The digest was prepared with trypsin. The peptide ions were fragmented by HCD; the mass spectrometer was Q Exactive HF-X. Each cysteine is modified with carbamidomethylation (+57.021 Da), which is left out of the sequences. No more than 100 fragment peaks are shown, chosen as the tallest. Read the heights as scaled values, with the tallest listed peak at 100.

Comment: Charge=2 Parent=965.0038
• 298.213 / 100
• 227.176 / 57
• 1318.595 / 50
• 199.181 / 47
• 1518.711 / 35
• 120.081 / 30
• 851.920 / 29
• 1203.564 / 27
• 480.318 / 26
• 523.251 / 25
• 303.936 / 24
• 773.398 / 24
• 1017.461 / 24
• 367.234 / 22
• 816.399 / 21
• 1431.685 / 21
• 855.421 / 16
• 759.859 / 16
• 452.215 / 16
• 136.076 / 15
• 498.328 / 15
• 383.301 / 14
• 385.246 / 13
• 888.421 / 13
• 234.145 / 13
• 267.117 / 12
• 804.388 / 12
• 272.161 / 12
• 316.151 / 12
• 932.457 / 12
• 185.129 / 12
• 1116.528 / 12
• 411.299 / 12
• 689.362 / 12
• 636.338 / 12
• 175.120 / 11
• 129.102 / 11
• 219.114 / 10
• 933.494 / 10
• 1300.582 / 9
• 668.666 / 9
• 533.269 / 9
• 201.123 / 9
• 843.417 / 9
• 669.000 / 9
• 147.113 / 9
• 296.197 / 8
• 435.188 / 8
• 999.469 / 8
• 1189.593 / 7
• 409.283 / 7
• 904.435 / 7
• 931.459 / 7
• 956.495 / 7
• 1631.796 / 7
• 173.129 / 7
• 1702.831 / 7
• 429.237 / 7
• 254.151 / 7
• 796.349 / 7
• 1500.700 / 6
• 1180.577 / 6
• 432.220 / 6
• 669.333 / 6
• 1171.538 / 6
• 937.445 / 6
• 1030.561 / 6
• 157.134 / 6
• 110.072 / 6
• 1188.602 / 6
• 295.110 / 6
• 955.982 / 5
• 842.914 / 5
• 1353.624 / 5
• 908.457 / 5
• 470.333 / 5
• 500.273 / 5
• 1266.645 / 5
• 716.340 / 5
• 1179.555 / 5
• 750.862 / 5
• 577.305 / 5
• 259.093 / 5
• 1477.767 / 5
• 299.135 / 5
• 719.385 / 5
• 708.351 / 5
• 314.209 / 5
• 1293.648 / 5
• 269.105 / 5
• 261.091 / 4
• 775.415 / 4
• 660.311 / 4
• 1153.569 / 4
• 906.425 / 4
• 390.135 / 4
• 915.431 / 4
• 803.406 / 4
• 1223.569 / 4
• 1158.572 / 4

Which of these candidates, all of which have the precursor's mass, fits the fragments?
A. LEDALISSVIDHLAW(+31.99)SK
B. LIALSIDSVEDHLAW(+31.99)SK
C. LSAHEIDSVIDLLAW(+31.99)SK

Answer: B
Tally of matched b and y ions: 10 for A, 24 for B and 11 for C.

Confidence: 90%
Annotation: b3 = 298.21 | b2 = 227.18 | y11 = 1318.60 | a2 = 199.18 | y13 = 1518.71 | y15²⁺ = 851.92 | y10 = 1203.56 | b5-H2O = 480.32 | y4 = 523.25 | y6 = 773.40 | y8 = 1017.46 | y14²⁺ = 816.40 | y12 = 1431.69 | y13²⁺ = 759.86 | y3 = 452.22 | b5 = 498.33 | a4 = 383.30 | int(IALS) = 385.25 | y7 = 888.42 | y2 = 234.15 | int(ALS) = 272.16 | int(SID) = 316.15 | int(IA) = 185.13 | y9 = 1116.53 | b4 = 411.30 | y5 = 636.34 | y1-H2O = 129.10 | y11-H2O = 1300.58 | int(LS) = 201.12 | y15-NH3²⁺ = 843.42 | y1 = 147.11 | int(LSI-H2O) = 296.20 | y3-NH3 = 435.19 | precursor-NH3²⁺ = 956.50 | y14 = 1631.80 | int(LS-CO) = 173.13 | y15 = 1702.83 | int(LSID) = 429.24 | int(ALS-H2O) = 254.15 | y13-H2O = 1500.70 | int(IA-CO) = 157.13 | immonium H = 110.07 | y15-H2O²⁺ = 842.91 | y16²⁺ = 908.46 | a5 = 470.33 | y12²⁺ = 716.34 | y13-H2O²⁺ = 750.86 | int(LSI) = 314.21